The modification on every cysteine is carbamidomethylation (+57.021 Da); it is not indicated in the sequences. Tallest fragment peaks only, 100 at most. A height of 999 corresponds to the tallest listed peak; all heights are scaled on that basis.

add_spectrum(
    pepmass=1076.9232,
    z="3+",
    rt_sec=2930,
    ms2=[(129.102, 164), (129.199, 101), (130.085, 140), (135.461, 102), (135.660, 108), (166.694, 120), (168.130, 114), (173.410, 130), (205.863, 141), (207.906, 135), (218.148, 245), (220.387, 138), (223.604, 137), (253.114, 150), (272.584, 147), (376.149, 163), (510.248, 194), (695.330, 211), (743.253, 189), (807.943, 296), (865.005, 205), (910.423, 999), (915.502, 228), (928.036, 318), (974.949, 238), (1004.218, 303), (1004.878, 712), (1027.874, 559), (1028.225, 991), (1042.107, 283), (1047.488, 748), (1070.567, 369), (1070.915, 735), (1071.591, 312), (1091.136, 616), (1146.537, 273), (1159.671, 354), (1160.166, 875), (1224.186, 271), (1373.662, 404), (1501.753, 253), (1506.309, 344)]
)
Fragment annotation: 218.148 y2 +AK, 510.248 y4 +YE, 695.330 y6 +NA, 910.423 y9 +GAS, 1047.488 y10 +H, 1146.537 y11 +V, 1373.662 y13 +NI, 1501.753 y14 +K, 807.943 y15^2+ +L, 915.502 y17^2+ +SK, 928.036 b17^2+, 1091.136 b20^2+ +NIV, 1159.671 b21^2+ +H, 129.102 y1-H2O, 130.085 y1-NH3, 1070.567 parent-H2O^3+, 1070.915 parent-NH3^3+, 1160.166 b21^2+ isotope
Rank 1: LLSPDSIRAQFGISKLKNIVHGASNAYEAK via the M+1 peak
Estimated confidence: probable, 90%
Modifications: none | Explained intensity: 55% | Bonds covered: 10 of 29 | Taxon: Homo sapiens | Residues the ladder does not order: L1-I13, S14-K15, N18-I19, G22-S24, N25-A26, Y27-E28, A29-K30

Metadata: Organism: Homo sapiens. The protease here was trypsin. The data were collected using HCD fragmentation.